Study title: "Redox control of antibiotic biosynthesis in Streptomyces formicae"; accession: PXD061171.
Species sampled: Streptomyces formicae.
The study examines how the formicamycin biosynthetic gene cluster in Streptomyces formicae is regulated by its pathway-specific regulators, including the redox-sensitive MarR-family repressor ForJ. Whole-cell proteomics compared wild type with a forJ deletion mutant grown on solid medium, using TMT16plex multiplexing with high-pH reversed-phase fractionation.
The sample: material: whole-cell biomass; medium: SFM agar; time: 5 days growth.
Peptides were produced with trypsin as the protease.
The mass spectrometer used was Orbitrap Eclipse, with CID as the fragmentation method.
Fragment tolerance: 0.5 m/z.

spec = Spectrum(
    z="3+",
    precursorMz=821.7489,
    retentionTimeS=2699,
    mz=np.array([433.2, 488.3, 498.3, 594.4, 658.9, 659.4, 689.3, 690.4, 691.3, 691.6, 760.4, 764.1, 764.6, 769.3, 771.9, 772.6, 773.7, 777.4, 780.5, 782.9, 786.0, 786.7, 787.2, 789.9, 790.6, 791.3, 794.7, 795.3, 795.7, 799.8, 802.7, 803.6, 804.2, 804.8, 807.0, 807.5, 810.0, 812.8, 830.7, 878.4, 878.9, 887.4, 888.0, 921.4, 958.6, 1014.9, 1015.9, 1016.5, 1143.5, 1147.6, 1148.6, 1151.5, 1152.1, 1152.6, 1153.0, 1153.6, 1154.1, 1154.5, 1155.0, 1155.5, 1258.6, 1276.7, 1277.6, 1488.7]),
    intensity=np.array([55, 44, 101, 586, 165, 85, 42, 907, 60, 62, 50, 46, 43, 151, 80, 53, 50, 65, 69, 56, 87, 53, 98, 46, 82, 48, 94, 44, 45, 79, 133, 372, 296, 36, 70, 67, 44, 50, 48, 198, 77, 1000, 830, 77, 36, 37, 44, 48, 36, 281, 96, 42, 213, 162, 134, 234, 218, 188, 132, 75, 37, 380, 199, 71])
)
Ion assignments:
921.4  y8+
1147.6  y10+
1276.7  y11+
1488.7  y13+
887.4  y15++
1015.9  y18++
433.2  b1+
690.4  b4+
488.3  b6++
594.4  b8++
658.9  b9++
771.9  b11++
958.6  b6-NH3+
691.3  b4+ 13C
1148.6  y10+ 13C
1277.6  y11+ 13C
Assignment: (tmtpro)-QAADERPDEPETQTTLTTR 90%
Mods: a TMTpro tag on the N-terminus
Mass error: +1.6 ppm
Matched intensity: 43%
From protein: VanW family protein (KY5_5233, A0A291QEW3)
Position in protein: 46-64
Protein's organism: Streptomyces formicae